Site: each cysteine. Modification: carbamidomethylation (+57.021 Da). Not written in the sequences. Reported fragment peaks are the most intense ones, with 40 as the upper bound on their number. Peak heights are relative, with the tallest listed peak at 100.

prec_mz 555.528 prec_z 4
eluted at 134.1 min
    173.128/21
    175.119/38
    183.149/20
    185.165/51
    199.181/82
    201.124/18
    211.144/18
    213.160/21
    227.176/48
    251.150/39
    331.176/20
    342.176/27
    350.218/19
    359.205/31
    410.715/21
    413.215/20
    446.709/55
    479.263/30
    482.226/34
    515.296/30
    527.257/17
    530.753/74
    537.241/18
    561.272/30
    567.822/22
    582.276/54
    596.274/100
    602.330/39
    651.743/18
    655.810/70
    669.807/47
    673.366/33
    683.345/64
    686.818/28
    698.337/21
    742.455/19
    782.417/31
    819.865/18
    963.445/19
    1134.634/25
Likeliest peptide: VIISAPSADAPMFVVGVNHEK plus a calcium ion in place of two protons (+37.947 Da), site not determined
Confidence in the match: 0.40
Observed mass: 2218.083 Da
Ions assigned: 185.165 (a2); 213.160 (b2); 342.176 (y6^2); 413.215 (y3); 527.257 (y4); 683.345 (y6); 782.417 (y7); 819.865 (y15^2); 963.445 (b10)

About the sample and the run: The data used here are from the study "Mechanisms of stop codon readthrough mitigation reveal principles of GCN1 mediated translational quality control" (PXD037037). Species in the dataset: Caenorhabditis elegans and Homo sapiens. Cleaved with trypsin. Spectra were recorded on Q Exactive HF using HCD fragmentation.